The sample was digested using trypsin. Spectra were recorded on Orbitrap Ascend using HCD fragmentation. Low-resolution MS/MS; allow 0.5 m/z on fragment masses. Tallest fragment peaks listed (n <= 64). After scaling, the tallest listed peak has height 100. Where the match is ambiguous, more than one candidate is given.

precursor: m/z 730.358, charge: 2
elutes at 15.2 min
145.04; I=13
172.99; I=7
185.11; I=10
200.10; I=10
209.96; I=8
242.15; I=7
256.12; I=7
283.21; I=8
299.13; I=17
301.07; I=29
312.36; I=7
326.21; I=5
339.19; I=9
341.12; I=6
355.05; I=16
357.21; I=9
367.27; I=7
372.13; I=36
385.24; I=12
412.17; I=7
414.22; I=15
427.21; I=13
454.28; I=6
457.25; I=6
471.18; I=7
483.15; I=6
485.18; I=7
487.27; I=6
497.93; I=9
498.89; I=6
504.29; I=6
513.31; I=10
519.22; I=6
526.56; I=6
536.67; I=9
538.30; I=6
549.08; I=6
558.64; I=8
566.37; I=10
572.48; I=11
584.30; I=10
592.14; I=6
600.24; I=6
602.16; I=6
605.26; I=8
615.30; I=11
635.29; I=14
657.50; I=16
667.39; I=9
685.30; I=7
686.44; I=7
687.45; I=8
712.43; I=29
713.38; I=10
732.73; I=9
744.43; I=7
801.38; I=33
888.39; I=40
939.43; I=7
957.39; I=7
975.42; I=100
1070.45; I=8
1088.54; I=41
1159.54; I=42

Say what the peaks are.
y10 at 975.42 | y12 at 1159.54 | y11 at 1088.54 | y9 at 888.39 | b4 at 372.13 | y8 at 801.38 | b3 at 301.07 | b4-NH3 at 355.05 | y6 at 657.50 | y13-H2O++ at 635.29 | a2 at 145.04 | y3 at 385.24 | b6 at 572.48 | y4 at 513.31 | y11-H2O at 1070.45 | b3-H2O at 283.21 | b5 at 485.18 | y7 at 744.43 | y10-H2O at 957.39 | y2 at 256.12 | b2 at 172.99 | y3-H2O at 367.27 | y5 at 600.24 | a5 at 457.25

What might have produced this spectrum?
TAQALSSGSGSQETK[+8.0142] (prob. 0.99)

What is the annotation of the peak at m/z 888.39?
m/z 888.39 represents y9, namely the last 9 residues (SGSGSQETK), charge 1+.

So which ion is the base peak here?
The ion y10 accounts for m/z 975.42: the last 10 residues (SSGSGSQETK), charge 1+.

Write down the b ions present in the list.
b2, b3, b4, b5 and b6.